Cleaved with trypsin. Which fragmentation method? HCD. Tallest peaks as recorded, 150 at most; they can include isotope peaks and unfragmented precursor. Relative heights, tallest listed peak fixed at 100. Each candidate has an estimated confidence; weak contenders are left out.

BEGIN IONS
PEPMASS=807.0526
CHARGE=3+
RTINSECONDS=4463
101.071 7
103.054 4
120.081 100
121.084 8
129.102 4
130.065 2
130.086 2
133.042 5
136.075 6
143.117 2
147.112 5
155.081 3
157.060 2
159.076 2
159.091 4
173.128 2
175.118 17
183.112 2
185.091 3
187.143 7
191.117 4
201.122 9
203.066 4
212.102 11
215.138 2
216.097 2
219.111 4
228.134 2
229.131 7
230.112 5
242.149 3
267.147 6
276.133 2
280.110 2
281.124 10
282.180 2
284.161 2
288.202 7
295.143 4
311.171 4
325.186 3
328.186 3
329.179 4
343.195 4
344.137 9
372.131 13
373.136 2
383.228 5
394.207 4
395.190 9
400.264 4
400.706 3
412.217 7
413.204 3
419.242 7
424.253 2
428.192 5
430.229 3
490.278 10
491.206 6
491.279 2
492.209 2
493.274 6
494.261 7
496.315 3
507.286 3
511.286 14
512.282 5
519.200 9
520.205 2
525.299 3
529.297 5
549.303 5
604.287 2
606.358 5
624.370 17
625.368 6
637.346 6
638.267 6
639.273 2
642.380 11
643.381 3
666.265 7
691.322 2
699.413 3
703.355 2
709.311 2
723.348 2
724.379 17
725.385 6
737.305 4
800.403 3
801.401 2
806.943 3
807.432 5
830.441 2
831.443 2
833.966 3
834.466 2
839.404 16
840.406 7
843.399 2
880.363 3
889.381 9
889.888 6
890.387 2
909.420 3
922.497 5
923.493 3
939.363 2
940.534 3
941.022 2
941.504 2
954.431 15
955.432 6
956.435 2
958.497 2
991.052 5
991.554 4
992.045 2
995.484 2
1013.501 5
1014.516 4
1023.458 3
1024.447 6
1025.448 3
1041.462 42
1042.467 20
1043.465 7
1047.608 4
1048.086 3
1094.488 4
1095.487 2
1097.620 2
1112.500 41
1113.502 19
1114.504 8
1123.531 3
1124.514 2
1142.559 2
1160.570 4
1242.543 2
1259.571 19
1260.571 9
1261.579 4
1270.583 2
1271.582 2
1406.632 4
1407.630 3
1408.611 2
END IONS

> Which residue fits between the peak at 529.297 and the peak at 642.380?
Delta = 113.083; match: leucine or isoleucine (L/I) (residue mass 113.084).

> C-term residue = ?
Arginine, i.e. R.

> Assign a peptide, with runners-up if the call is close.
{"QTVTVLPGGC(+57.02)FFASDDSFAMIR": "very strong, 99%"}

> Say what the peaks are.
120.08 Imm-F | 1041.46 y(9) | 1112.50 y(10) | 1042.47 y(9) isotope | 1113.50 y(10) isotope | 1259.57 y(11) | 624.37 b(6)-H2O | 175.12 y(1) | 724.38 y(6) | 839.40 y(7) | 954.43 y(8) | 511.29 b(5)-H2O | 372.13 PGGC(+57.02) internal | 642.38 b(6) | 212.10 b(2)-H2O | 490.28 y(4) | 201.12 TV internal | 1260.57 y(11) isotope | 889.38 y(16)++ | 519.20 PGGC(+57.02)F internal | 121.08 Imm-F isotope | 1114.50 y(10) 2nd isotope | 101.07 a(1) | 1043.47 y(9) 2nd isotope | 419.24 y(3) | 288.20 y(2) | 412.22 b(4)-H2O | 840.41 y(7) isotope | 666.27 PGGC(+57.02)FF internal | 625.37 b(6)-H2O isotope | 955.43 y(8) isotope | 889.89 y(16)++ isotope | 637.35 y(5) | 725.39 y(6) isotope | 267.15 FF-CO internal | 133.04 Imm-C(cam) | 529.30 b(5) | 1013.50 b(10) | 230.11 b(2) | 1406.63 y(12) | 311.17 b(3)-H2O | 1261.58 y(11) 2nd isotope | 1094.49 y(10)-H2O | 219.11 FA internal | 191.12 FA-CO internal | 203.07 SD internal | 295.14 FF internal | 329.18 b(3) | 1160.57 b(11) | 1407.63 y(12) isotope | 413.20 b(4)-NH3 | 1023.46 y(9)-H2O | 325.19 LPGG internal | 430.23 b(4) | 643.38 b(6) isotope | 155.08 PG internal | 183.11 TV-H2O internal | 173.13 TV-CO internal | 890.39 y(16)++ 2nd isotope | 520.21 PGGC(+57.02)F internal isotope | 1142.56 b(11)-H2O | 1095.49 y(10)-H2O isotope | 956.44 y(8) 2nd isotope | 159.08 AS internal | 491.28 y(4) isotope | 373.14 PGGC(+57.02) internal isotope | 1242.54 y(11)-NH3

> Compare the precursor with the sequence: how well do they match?
The m/z calculates to 807.0522, so the error is +0.5 ppm.

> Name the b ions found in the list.
b2, b3, b4, b5, b6, b10 and b11.

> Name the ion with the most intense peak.
The ion Imm-F gives the peak at m/z 120.081; it corresponds to the immonium ion of phenylalanine.